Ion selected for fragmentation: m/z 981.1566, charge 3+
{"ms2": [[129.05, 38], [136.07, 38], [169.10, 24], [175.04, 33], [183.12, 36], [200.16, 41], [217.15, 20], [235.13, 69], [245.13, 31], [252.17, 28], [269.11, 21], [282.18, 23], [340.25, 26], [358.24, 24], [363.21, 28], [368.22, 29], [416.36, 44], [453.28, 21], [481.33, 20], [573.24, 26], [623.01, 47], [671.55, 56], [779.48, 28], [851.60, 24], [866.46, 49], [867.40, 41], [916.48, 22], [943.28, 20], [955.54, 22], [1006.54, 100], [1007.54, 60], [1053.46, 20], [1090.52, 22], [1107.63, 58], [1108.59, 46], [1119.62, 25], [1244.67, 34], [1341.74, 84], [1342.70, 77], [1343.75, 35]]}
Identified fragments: -
Potential peptides: unassigned
Measured neutral mass: 2940.448 Da

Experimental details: Biological source: Mus musculus. Note that the instrument was Orbitrap Fusion Lumos. Fragment masses are of low resolution, good to about 0.5 m/z.